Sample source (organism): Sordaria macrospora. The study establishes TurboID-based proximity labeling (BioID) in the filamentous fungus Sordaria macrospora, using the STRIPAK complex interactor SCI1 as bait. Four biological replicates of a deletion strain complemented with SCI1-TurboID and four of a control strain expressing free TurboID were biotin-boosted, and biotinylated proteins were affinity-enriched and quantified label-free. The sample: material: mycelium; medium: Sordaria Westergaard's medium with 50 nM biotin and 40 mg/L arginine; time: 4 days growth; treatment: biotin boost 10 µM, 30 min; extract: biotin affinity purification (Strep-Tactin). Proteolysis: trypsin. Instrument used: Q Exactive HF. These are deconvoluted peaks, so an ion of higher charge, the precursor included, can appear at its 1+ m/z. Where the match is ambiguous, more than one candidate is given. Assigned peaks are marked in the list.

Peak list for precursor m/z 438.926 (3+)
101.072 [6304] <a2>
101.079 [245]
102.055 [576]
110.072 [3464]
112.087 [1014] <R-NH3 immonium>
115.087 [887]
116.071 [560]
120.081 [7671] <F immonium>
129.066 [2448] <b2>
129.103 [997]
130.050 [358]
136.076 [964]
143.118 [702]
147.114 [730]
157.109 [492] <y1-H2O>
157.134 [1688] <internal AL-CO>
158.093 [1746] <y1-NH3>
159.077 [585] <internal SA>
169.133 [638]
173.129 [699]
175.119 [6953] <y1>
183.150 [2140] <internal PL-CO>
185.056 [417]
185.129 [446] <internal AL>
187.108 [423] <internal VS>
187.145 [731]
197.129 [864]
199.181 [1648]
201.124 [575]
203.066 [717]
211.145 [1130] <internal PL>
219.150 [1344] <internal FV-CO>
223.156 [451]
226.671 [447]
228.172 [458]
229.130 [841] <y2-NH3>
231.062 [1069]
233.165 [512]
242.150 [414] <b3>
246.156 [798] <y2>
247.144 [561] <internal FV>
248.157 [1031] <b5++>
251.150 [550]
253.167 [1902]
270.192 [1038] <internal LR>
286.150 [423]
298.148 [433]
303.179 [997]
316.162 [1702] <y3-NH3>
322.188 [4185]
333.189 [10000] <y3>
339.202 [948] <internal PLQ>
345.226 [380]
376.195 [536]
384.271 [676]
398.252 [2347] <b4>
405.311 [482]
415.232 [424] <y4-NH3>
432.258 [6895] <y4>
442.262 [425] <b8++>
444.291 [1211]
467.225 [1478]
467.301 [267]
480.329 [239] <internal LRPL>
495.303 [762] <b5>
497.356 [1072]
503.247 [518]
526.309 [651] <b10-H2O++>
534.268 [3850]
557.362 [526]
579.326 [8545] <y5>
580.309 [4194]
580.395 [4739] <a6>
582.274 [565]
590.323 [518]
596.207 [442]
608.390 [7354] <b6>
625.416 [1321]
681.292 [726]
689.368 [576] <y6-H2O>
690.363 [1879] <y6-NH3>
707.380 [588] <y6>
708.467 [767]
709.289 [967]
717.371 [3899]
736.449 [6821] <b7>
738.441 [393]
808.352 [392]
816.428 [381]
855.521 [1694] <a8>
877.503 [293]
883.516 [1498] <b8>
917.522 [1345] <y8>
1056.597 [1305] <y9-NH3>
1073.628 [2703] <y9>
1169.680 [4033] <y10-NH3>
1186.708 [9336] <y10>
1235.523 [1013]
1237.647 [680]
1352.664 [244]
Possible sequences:
1. GALRPLQFVSAR (confidence 0.99)
Modified residues: none
Elemental formula: C59H99N19O15
Monoisotopic mass: 1313.7568 Da
Matched intensity: 68%
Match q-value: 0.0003
Species: Sordaria macrospora
Order not fixed by the main ion series: G1-A2